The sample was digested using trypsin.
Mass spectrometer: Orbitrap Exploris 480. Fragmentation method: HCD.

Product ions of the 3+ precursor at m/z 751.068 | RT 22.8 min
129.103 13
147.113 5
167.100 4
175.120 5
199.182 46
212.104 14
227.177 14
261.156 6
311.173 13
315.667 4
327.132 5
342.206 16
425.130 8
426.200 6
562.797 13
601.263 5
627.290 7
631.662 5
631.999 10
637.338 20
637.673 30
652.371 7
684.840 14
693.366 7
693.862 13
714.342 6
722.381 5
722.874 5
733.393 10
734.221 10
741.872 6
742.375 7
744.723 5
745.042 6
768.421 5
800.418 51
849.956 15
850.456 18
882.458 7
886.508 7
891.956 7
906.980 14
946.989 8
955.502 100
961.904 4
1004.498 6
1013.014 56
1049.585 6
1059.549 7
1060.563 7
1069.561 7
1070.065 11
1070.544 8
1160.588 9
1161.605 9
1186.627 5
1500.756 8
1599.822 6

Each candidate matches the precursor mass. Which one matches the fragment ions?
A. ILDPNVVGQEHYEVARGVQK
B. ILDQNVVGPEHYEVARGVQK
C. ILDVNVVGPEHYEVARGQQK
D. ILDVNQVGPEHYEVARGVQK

A, that is, ILDPNVVGQEHYEVARGVQK. In terms of matched b and y ions, the counts are 16 for A, 9 for B, 6 for C and 9 for D.

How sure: secure
Annotation:
955.502	y17 2+
1013.014	y18 2+
800.418	y14 2+
199.182	a2
637.673	y17 3+ iso1
637.338	y17 3+
850.456	y15 2+ iso1
342.206	b3
849.956	y15 2+
227.177	b2
906.980	y16 2+
212.104	internal PN
311.173	internal PNV
129.103	y1-H2O
1070.065	y19 2+ iso1
946.989	y17-NH3 2+
1500.756	y13
1060.563	y19-H2O 2+
652.371	b6
1069.561	y19 2+
886.508	y8
742.375	y13-NH3 2+
1004.498	y18-NH3 2+
1049.585	y9
426.200	internal DPNV
741.872	y13-H2O 2+
1599.822	y14
1186.627	y10
327.132	internal DPN
147.113	y1
722.381	y12 2+